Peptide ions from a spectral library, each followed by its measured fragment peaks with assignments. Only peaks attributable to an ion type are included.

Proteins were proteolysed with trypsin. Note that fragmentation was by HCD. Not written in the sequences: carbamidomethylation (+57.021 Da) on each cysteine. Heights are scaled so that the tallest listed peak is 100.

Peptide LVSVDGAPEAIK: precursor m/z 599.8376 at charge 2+
129.102, 11.8 <y1-H2O>
147.113, 6.4 <y1>
185.165, 68.7 <a2>
213.160, 34.8 <b2>
260.197, 3.7 <y2>
282.181, 12.4 <b3-H2O>
286.176, 5.9 <internal-VSV>
298.140, 8.1 <internal-APE>
300.192, 9.0 <b3>
302.134, 4.6 <internal-SVD>
331.234, 4.2 <y3>
411.223, 4.6 <internal-PEAI>
557.329, 32.5 <y5>
628.366, 3.2 <y6>
685.387, 29.8 <y7>
800.414, 62.4 <y8>
899.482, 16.6 <y9>
986.514, 100.0 <y10>
1085.581, 5.3 <y11>
Confidence: very strong

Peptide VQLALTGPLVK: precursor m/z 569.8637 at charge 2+
129.102, 10.8 <y1-H2O>
130.086, 3.8 <y1-NH3>
147.113, 6.9 <y1>
157.133, 2.6 <internal-LA-CO>
185.128, 2.9 <internal-LA>
200.139, 3.1 <a2>
211.107, 18.9 <b2-NH3>
214.155, 2.8 <internal-QL-CO>
228.134, 65.7 <b2>
242.150, 3.6 <internal-QL>
246.181, 2.8 <y2>
268.165, 3.6 <internal-GPL>
313.187, 3.7 <internal-QLA>
341.218, 16.5 <b3>
367.233, 3.3 <internal-GPLV>
369.213, 2.8 <internal-LTGP>
412.255, 6.6 <b4>
426.271, 2.6 <internal-QLAL>
456.318, 11.6 <y4>
511.323, 10.9 <y10-H2O(2+)>
513.339, 21.2 <y5>
614.386, 31.0 <y6>
727.470, 32.9 <y7>
798.507, 56.2 <y8>
893.578, 3.4 <y9-H2O>
911.591, 100.0 <y9>
1022.623, 8.4 <y10-NH3>
Confidence: very strong

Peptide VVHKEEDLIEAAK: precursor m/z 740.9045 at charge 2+
129.102, 10.0 <y1-H2O>
130.086, 5.4 <y1-NH3>
147.113, 8.6 <y1>
171.149, 7.2 <a2>
199.144, 3.2 <b2>
218.150, 14.3 <y2>
266.161, 14.6 <internal-HK>
289.187, 15.7 <y3>
336.203, 32.4 <b3>
418.229, 12.3 <y4>
464.298, 8.4 <b4>
475.752, 3.2 <b8(2+)>
531.313, 3.6 <y5>
532.294, 3.8 <b9(2+)>
573.306, 7.9 <y10(2+)>
593.340, 5.7 <b5>
596.811, 3.8 <b10(2+)>
632.332, 7.3 <b11(2+)>
641.835, 100.0 <y11(2+)>
644.398, 7.0 <y6>
691.369, 8.3 <y12(2+)>
732.397, 2.7 <precursor-NH3(2+)>
837.408, 4.9 <b7>
888.466, 13.3 <y8>
950.492, 6.2 <b8>
999.497, 6.9 <y9-H2O>
1017.508, 39.5 <y9>
1063.577, 6.0 <b9>
1145.601, 45.0 <y10>
1192.616, 4.8 <b10>
1263.656, 3.8 <b11>
1264.661, 4.9 <y11-H2O>
1282.659, 10.3 <y11>
1334.693, 3.8 <b12>
Confidence: very strong

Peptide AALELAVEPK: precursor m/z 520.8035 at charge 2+
115.086, 20.9 <a2>
129.102, 14.9 <y1-H2O>
130.086, 6.4 <y1-NH3>
143.081, 27.4 <b2>
147.113, 18.9 <y1>
157.133, 10.5 <internal-AL-CO>
185.128, 13.8 <internal-AL>
201.123, 7.4 <internal-VE-CO>
215.139, 26.1 <internal-LE-CO>
226.155, 8.3 <y2-H2O>
229.118, 5.6 <internal-VE>
243.134, 39.6 <internal-LE>
244.165, 68.3 <y2>
256.165, 23.4 <b3>
314.171, 12.9 <internal-ALE>
355.197, 24.9 <y3-H2O>
356.218, 6.2 <internal-LEL>
357.213, 6.6 <a4>
373.208, 15.6 <y3>
385.208, 15.2 <b4>
413.239, 7.6 <internal-ELAV>
427.255, 6.3 <internal-ALEL>
472.276, 16.8 <y4>
543.313, 49.8 <y5>
656.397, 100.0 <y6>
767.429, 13.1 <y7-H2O>
785.440, 85.5 <y7>
898.523, 36.5 <y8>
969.560, 5.4 <y9>
Confidence: very strong